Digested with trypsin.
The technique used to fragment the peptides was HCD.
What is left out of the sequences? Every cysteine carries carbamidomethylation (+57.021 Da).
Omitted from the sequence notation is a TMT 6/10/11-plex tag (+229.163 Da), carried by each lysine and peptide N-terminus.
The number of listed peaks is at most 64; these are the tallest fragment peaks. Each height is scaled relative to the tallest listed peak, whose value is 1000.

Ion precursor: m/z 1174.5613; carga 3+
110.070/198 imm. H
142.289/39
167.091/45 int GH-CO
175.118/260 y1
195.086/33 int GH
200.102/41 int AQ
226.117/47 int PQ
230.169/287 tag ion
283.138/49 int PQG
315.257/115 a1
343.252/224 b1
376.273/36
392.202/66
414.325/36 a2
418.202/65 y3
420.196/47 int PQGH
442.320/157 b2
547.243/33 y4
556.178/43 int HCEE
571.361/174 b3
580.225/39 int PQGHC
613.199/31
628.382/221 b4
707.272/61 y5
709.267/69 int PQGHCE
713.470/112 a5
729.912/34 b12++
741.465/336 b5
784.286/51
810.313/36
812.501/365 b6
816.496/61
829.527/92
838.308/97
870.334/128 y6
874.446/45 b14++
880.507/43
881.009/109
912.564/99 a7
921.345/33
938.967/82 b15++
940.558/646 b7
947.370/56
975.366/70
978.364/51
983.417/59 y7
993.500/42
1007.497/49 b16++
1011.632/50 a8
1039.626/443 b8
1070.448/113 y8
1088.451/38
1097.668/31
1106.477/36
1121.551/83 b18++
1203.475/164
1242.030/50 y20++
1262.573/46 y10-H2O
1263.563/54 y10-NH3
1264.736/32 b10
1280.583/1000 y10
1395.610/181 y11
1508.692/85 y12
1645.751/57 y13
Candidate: LVEGLAQVPQGHCEEHLDPLSIYCEQDR (very high)
Modifications: only the fixed ones
Molecular formula: C148[13C]4H238N41[15N]O50S2
Theoretical neutral mass: 3520.6918 Da
Mass error: -8.4 ppm
Explained intensity: 84%
Bond coverage: 22 of 27